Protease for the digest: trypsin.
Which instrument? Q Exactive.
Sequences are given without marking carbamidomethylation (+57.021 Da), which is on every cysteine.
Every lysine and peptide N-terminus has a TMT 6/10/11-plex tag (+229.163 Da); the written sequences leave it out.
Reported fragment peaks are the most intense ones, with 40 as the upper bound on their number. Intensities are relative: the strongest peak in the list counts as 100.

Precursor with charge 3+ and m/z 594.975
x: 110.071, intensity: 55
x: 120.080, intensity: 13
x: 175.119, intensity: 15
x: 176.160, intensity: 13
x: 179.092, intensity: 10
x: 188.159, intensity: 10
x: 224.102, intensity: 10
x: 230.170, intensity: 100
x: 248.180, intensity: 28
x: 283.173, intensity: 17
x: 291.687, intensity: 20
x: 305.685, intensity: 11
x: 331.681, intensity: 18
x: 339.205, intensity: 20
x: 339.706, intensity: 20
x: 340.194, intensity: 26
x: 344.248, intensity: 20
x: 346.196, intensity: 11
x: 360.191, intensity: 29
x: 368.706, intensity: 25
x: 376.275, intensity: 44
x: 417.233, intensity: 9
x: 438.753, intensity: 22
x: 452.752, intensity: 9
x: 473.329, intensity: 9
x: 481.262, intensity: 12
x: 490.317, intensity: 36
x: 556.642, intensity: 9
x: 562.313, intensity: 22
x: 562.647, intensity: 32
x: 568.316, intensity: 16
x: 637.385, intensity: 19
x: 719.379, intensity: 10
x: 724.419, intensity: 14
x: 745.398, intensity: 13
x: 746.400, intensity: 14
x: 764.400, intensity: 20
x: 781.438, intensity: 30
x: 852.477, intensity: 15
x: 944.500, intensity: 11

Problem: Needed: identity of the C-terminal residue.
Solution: Residue: lysine (K).

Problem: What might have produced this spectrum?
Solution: RSHS[Phospho]GPAGSFNK (probable, 95%)

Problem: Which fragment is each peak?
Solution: imm(H) (110.071), imm(F) (120.080), intact tag (230.170), b3++ (305.685), b4-H3PO4++ (340.194), b5-H3PO4++ (368.706), y1 (376.275), b6-H3PO4++ (417.233), b7-H3PO4++ (452.752), b8-H3PO4++ (481.262), y2 (490.317), p-H3PO4+++ (562.313), p-H3PO4+++ M+1 (562.647), y3 (637.385), y4 (724.419), y5 (781.438), y6 (852.477)

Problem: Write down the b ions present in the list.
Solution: b3.

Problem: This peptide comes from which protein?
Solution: ERBB receptor feedback inhibitor 1 (ERRFI1, Q9UJM3), residues 248 to 259.

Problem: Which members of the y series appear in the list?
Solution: y1, y2, y3, y4, y5 and y6.

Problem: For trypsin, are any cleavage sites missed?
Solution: 1 missed: after R1.